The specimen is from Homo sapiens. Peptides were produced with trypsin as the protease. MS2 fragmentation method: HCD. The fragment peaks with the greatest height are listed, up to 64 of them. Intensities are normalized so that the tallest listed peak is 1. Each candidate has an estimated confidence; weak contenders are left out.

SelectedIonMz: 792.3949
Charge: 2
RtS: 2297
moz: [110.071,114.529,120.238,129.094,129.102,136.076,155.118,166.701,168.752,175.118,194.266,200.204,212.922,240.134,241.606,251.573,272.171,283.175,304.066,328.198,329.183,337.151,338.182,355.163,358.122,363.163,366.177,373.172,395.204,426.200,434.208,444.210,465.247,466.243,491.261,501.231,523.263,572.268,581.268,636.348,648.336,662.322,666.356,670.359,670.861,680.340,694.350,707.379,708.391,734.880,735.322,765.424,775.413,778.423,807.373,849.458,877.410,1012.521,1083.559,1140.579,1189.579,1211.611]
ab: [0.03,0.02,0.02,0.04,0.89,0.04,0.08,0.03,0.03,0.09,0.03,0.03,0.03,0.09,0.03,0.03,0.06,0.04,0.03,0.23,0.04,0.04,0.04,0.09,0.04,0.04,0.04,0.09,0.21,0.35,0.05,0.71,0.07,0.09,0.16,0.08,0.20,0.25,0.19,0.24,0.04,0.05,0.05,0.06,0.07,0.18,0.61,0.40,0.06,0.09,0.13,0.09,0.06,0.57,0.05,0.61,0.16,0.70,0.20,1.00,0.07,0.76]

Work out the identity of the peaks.
y1 = 175.118; y2 = 338.182; y3 = 395.204; y4 = 523.263; y5 = 636.348; y6 = 707.379; y7 = 778.423; y8 = 849.458; y9 = 1012.521; y10 = 1083.559; y11 = 1140.579; y12 = 1211.611; y13++ = 670.359; y14++ = 734.880; b3 = 373.172; b4 = 444.210; b5 = 501.231; b6 = 572.268; b9 = 877.410; b12 = 1189.579; b3-H2O = 355.163; b4-H2O = 426.200; int(KAGA) = 328.198; int(EKA) = 329.183; int(AGAY) = 363.163; Y immonium = 136.076; y13++ M+1 = 670.861

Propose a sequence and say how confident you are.
DEKAGAYAAALQGYR (high, 99%)

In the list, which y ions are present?
y1, y2, y3, y4, y5, y6, y7, y8, y9, y10, y11, y12, y13 and y14.